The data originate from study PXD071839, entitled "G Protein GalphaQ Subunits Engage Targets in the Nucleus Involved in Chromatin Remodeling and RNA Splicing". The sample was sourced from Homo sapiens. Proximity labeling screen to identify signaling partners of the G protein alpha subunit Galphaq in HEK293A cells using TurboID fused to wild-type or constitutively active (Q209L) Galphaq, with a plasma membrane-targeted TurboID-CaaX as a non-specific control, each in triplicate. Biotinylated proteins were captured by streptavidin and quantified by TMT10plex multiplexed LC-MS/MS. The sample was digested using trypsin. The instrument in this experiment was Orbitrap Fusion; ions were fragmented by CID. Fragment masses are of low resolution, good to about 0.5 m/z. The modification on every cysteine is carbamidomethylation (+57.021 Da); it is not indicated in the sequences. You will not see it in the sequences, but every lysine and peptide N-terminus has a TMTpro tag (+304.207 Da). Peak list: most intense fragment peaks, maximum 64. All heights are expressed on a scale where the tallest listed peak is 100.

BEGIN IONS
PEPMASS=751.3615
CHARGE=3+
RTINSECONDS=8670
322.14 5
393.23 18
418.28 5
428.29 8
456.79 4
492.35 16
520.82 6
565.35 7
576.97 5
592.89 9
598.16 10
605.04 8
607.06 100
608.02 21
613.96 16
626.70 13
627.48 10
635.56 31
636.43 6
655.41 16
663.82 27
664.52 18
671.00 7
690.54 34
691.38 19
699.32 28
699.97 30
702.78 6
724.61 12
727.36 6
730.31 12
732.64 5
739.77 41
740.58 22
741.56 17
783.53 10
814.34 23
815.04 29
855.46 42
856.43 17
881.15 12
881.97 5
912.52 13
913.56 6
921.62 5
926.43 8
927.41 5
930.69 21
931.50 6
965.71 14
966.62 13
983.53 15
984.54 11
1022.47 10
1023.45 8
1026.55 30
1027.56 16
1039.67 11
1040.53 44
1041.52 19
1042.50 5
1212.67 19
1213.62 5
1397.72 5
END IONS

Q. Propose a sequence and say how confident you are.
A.
1) LFSMENWGGATFDVAM(ox)R	99%

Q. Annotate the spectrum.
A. 322.14 (y2), 393.23 (y3), 855.46 (y7), 428.29 (y7^2+), 926.43 (y8), 983.53 (y9), 1040.53 (y10), 520.82 (y10^2+), 613.96 (y11^2+), 671.00 (y12^2+), 418.28 (b1), 565.35 (b2), 783.53 (b4), 912.52 (b5), 456.79 (b5^2+), 1026.55 (b6), 1212.67 (b7), 607.06 (b7^2+), 635.56 (b8^2+), 663.82 (b9^2+), 1397.72 (b10), 699.32 (b10^2+), 881.15 (b13^2+), 930.69 (b14^2+), 1039.67 (b16^2+), 1022.47 (y10-H2O), 605.04 (y11-H2O^2+), 690.54 (b10-H2O^2+), 921.62 (b14-H2O^2+), 492.35 (y4 or y9^2+), 856.43 (y7 isotope), 913.56 (b5 isotope), 927.41 (y8 isotope), 984.54 (y9 isotope), 1027.56 (b6 isotope), 1041.52 (y10 isotope), 1213.62 (b7 isotope)

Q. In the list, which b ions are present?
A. b1, b2, b4, b5, b6, b7, b8, b9, b10, b13, b14 and b16.